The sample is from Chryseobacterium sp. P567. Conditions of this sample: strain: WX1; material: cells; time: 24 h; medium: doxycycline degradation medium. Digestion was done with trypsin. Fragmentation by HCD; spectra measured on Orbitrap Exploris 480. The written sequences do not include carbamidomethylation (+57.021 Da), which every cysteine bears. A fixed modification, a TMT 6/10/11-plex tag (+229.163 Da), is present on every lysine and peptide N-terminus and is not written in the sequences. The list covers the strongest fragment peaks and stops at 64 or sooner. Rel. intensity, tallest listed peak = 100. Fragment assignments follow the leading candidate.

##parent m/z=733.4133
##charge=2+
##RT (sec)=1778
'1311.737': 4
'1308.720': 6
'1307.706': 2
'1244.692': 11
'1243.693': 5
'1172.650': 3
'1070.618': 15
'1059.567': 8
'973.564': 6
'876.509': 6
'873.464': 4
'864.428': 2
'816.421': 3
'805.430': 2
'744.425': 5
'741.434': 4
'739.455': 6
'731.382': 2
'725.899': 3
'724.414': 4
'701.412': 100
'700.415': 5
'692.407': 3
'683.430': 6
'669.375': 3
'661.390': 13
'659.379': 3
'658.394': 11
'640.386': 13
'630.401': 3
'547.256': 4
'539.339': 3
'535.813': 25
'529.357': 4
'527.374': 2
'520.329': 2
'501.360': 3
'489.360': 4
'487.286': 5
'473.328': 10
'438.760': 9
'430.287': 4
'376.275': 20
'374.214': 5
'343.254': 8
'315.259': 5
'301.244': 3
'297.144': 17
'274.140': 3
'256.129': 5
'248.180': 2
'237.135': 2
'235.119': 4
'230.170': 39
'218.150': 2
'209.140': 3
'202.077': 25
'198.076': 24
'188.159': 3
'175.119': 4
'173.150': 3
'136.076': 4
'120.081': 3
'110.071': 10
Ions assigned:
m/z 376.275: y1+ +K
m/z 661.390: y4+ +PGM
m/z 343.254: b1+ +I
m/z 430.287: b2+ +S
m/z 529.357: b3+ +V
m/z 658.394: b4+ +E
m/z 805.430: b5+ +M[Oxidation]
m/z 744.425: y5-CH4SO+
m/z 873.464: y6-CH4SO+
m/z 1059.567: y8-CH4SO+
m/z 640.386: b4-H2O+
m/z 741.434: b5-CH4SO+
m/z 315.259: a1+
m/z 501.360: a3+
m/z 630.401: a4+
m/z 701.412: p-CH4SO++
m/z 724.414: p-H2O++
m/z 230.170: tag ion
Suggested sequence: ISVEM[Oxidation]PGMK [98%]
Calculated mass: 1464.8086 Da | Backbone bonds with an ion: 6 of 8 | Neutral mass: 1464.812 Da | Residues whose order the peaks leave open: P6-M8